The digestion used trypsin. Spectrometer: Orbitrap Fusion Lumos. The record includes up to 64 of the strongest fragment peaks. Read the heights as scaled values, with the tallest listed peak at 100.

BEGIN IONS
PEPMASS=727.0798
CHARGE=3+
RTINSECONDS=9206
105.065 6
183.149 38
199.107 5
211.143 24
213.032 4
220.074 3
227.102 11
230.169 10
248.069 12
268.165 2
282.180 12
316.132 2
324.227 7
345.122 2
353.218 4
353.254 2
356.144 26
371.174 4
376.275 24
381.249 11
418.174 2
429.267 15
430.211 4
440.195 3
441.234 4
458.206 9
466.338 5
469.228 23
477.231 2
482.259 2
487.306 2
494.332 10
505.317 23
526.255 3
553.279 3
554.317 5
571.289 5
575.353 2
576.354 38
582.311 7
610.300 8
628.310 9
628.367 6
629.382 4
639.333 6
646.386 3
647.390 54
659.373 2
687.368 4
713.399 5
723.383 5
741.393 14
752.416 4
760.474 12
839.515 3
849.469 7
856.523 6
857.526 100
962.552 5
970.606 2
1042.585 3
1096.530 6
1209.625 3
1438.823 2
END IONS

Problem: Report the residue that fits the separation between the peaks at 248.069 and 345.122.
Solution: The spacing of 97.053 matches proline (P), whose residue mass is 97.053.

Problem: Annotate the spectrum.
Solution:
ion	m/z
internal PI-28	183.15
internal PE-28	199.11
internal PI	211.14
a2	220.07
internal PE	227.10
tag ion	230.17
b2	248.07
internal GIP	268.17
internal PLA	282.18
internal PII	324.23
b3	345.12
internal PLAA	353.22
internal PEE	356.14
internal C(+57.02)PI	371.17
y1	376.28
internal PIIG	381.25
y6^2	429.27
a4	430.21
b4-18	440.20
b4	458.21
internal IPEE	469.23
internal PLAAE	482.26
y2-18	487.31
internal PIIGI	494.33
y2	505.32
b5-18	553.28
b5	571.29
y3	576.35
internal PEELI	582.31
b6-18	610.30
b6	628.31
y4-18	629.38
y4	647.39
a7	713.40
b7-18	723.38
b7	741.39
y5	760.47
y6-18	839.52
y6	857.53
y7	970.61
b10	1096.53
b11	1209.63
y11	1438.82

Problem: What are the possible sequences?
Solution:
- SC(+57.02)PIIGIPEELIPLAAEK(+229.16) | firm

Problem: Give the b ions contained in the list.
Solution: b2, b3, b4, b5, b6, b7, b10 and b11.

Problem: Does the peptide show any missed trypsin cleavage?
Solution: No.

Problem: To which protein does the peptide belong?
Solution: Carboxylic ester hydrolase (CES1, A0ABI7W0T3), residues 361 to 378; the same sequence is also encoded elsewhere (other genes: 1).